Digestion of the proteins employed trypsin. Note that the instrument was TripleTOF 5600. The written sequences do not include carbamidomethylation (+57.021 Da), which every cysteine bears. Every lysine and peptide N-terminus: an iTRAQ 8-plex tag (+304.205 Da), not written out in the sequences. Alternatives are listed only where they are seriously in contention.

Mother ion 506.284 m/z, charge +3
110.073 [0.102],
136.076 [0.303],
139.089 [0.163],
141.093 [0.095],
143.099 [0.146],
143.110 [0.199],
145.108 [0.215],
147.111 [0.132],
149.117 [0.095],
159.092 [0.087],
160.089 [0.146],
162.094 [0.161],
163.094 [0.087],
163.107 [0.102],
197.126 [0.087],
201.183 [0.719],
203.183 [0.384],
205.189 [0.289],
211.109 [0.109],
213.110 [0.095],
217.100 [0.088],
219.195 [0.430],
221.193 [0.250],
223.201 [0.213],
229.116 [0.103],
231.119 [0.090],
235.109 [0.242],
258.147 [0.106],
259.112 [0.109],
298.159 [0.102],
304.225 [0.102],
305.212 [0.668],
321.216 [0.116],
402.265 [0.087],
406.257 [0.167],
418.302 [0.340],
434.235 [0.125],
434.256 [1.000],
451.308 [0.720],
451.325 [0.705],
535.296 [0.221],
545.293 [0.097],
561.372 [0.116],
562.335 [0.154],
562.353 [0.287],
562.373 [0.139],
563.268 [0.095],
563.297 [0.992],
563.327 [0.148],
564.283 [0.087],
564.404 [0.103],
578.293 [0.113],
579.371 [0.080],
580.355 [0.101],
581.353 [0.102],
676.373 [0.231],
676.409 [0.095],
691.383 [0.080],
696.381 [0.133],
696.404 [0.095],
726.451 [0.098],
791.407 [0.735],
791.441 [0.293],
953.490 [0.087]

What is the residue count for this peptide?
The peptide has 7 residues.

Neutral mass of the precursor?
It comes to 1515.830 Da, via (m/z − 1.00728) × 3.

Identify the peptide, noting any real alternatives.
1. EELDFQK (99%)

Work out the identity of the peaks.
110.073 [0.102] n/a,
136.076 [0.303] n/a,
139.089 [0.163] n/a,
141.093 [0.095] n/a,
143.099 [0.146] n/a,
143.110 [0.199] n/a,
145.108 [0.215] n/a,
147.111 [0.132] n/a,
149.117 [0.095] n/a,
159.092 [0.087] n/a,
160.089 [0.146] n/a,
162.094 [0.161] n/a,
163.094 [0.087] n/a,
163.107 [0.102] n/a,
197.126 [0.087] n/a,
201.183 [0.719] n/a,
203.183 [0.384] n/a,
205.189 [0.289] n/a,
211.109 [0.109] n/a,
213.110 [0.095] n/a,
217.100 [0.088] n/a,
219.195 [0.430] n/a,
221.193 [0.250] n/a,
223.201 [0.213] n/a,
229.116 [0.103] n/a,
231.119 [0.090] n/a,
235.109 [0.242] n/a,
258.147 [0.106] n/a,
259.112 [0.109] n/a,
298.159 [0.102] n/a,
304.225 [0.102] n/a,
305.212 [0.668] cleaved tag,
321.216 [0.116] n/a,
402.265 [0.087] n/a,
406.257 [0.167] a1,
418.302 [0.340] n/a,
434.235 [0.125] n/a,
434.256 [1.000] b1,
451.308 [0.720] n/a,
451.325 [0.705] y1,
535.296 [0.221] a2,
545.293 [0.097] b2-H2O,
561.372 [0.116] n/a,
562.335 [0.154] n/a,
562.353 [0.287] y2-NH3,
562.373 [0.139] n/a,
563.268 [0.095] n/a,
563.297 [0.992] b2,
563.327 [0.148] n/a,
564.283 [0.087] n/a,
564.404 [0.103] n/a,
578.293 [0.113] n/a,
579.371 [0.080] y2,
580.355 [0.101] n/a,
581.353 [0.102] n/a,
676.373 [0.231] b3,
676.409 [0.095] n/a,
691.383 [0.080] n/a,
696.381 [0.133] n/a,
696.404 [0.095] n/a,
726.451 [0.098] y3,
791.407 [0.735] b4,
791.441 [0.293] n/a,
953.490 [0.087] n/a

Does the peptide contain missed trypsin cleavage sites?
None present.